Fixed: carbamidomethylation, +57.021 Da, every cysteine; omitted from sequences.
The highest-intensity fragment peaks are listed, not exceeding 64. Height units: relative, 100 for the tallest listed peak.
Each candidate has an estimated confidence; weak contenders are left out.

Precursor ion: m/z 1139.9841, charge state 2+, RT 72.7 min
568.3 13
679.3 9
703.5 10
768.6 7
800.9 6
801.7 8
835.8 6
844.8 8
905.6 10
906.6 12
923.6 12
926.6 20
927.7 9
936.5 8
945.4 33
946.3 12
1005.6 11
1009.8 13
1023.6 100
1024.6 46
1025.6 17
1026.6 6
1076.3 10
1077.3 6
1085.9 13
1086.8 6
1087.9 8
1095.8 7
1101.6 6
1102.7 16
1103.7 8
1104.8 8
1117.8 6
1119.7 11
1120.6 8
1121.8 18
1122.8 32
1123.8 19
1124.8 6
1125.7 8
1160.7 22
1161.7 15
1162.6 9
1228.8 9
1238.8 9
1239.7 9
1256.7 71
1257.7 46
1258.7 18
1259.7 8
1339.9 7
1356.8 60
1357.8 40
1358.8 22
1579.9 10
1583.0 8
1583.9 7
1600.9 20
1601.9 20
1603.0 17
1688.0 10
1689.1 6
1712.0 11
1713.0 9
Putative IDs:
#1 SCE(+14.02)SNSPFPVHPGTAECCTK, 80%
#2 something unlisted, 20%
Precursor neutral mass: 2277.954 Da
Matched peaks:
568.3 13 y4
679.3 9 unassigned
703.5 10 unassigned
768.6 7 y6
800.9 6 y14++
801.7 8 unassigned
835.8 6 unassigned
844.8 8 y15++
905.6 10 b8-H2O
906.6 12 b8-NH3
923.6 12 b8
926.6 20 y8
927.7 9 y8 13C
936.5 8 unassigned
945.4 33 y17++
946.3 12 unassigned
1005.6 11 y9-H2O
1009.8 13 unassigned
1023.6 100 y9
1024.6 46 y9 13C
1025.6 17 unassigned
1026.6 6 unassigned
1076.3 10 unassigned
1077.3 6 unassigned
1085.9 13 unassigned
1086.8 6 unassigned
1087.9 8 unassigned
1095.8 7 unassigned
1101.6 6 b10-H2O
1102.7 16 b10-NH3
1103.7 8 b10-NH3 13C
1104.8 8 unassigned
1117.8 6 unassigned
1119.7 11 b10
1120.6 8 b10 13C
1121.8 18 unassigned
1122.8 32 unassigned
1123.8 19 unassigned
1124.8 6 unassigned
1125.7 8 unassigned
1160.7 22 y10
1161.7 15 y10 13C
1162.6 9 unassigned
1228.8 9 a11
1238.8 9 b11-H2O
1239.7 9 b11-NH3
1256.7 71 b11
1257.7 46 b11 13C
1258.7 18 unassigned
1259.7 8 unassigned
1339.9 7 y12-NH3
1356.8 60 y12
1357.8 40 y12 13C
1358.8 22 unassigned
1579.9 10 unassigned
1583.0 8 unassigned
1583.9 7 unassigned
1600.9 20 y14
1601.9 20 y14 13C
1603.0 17 unassigned
1688.0 10 y15
1689.1 6 y15 13C
1712.0 11 b16
1713.0 9 b16 13C

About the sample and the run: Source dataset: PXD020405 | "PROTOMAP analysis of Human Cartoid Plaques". Taxonomy: Homo sapiens. Experimental condition: material: carotid atherosclerotic plaque tissue; clinical group: carotid atherosclerosis; method: SDS-PAGE in-gel tryptic digest, label-free LC-MS/MS; fraction: gel band 10. Peptides were generated by digestion with trypsin. The fragmentation method was CID. MS2 resolution: low (0.5 m/z tolerance).